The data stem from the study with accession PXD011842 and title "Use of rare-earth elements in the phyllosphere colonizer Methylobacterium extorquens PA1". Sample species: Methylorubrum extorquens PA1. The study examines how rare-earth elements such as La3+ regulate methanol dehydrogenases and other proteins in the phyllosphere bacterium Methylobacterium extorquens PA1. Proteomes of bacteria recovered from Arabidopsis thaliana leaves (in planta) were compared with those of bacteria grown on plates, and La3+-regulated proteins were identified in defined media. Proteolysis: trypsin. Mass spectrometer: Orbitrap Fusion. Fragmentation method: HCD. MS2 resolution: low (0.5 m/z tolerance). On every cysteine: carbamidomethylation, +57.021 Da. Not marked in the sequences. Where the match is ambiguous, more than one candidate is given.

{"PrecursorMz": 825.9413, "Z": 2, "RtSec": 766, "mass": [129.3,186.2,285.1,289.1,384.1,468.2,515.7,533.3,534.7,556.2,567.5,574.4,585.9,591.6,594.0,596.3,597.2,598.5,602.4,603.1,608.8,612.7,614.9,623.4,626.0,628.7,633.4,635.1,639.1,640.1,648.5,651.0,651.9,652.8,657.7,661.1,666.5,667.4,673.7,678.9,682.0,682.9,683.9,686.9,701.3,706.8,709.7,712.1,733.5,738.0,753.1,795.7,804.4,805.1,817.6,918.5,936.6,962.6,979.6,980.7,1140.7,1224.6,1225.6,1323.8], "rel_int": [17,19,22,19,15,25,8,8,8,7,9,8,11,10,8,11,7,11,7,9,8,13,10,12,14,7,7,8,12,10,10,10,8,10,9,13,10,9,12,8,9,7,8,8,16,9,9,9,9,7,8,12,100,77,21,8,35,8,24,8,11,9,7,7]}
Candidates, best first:
1. GQVVCK[+43.0058]PGSVKPHSK: low
2. GQVVCKPGSVK[+43.0058]PHSK: very low
Assigned peaks (best match): b2 186.2, b3 285.1, b4 384.1, y4 468.2, y5 596.3, y12^2 683.9, y13^2 733.5, b14^2 753.1, y9-18 918.5, y9 936.6